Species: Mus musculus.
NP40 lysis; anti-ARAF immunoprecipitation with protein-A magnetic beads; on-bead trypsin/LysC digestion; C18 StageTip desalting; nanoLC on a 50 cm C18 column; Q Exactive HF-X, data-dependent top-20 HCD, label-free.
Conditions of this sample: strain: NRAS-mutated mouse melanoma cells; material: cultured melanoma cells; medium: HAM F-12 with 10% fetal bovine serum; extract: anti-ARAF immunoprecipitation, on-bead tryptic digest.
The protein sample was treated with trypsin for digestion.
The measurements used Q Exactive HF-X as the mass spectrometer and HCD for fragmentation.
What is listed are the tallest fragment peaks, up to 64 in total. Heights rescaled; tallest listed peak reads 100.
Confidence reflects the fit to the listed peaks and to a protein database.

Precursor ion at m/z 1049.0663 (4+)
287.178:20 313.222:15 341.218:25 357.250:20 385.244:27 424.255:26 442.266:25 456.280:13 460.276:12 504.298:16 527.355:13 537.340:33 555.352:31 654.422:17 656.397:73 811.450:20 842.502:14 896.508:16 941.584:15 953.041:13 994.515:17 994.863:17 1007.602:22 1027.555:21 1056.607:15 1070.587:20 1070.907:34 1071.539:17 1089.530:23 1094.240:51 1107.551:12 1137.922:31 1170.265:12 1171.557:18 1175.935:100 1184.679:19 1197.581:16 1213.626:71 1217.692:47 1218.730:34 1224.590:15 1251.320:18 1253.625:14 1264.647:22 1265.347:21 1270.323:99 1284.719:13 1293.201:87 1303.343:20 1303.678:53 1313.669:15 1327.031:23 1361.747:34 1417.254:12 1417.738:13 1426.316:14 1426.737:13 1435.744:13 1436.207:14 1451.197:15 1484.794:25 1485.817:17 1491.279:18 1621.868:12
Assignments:
y4 460.276
y6 656.397
y8 842.502
y9 941.584
y10 1056.607
y11 1184.679
y15 1621.868
y15²⁺ 811.450
y17²⁺ 896.508
y18²⁺ 953.041
y25²⁺ 1293.201
y26²⁺ 1361.747
y28²⁺ 1491.279
y28³⁺ 994.515
y29³⁺ 1027.555
y30³⁺ 1070.587
y31³⁺ 1094.240
y32³⁺ 1137.922
y33³⁺ 1175.935
y34³⁺ 1213.626
y35³⁺ 1251.320
y36³⁺ 1270.323
y37³⁺ 1303.343
y38³⁺ 1327.031
b4 385.244
b5 442.266
b6 555.352
y25-NH3²⁺ 1284.719
y27-NH3²⁺ 1417.254
b5-H2O 424.255
b6-H2O 537.340
a4 357.250
a6 527.355
internal LIN 341.218
y37³⁺ isotope 1303.678
Possible sequences:
- TLAVGLINMAEVMQHPNEGALVLGLHSNVKDVSVPVAEIK | secure
Mods: none
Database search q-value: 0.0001
Observed mass: 4192.236 Da
Order not shown by the fragments: T1-L2, M13-Q14, P16-V22, G24-L25, H26-V29, S33-V34, P35-V36, A37-K40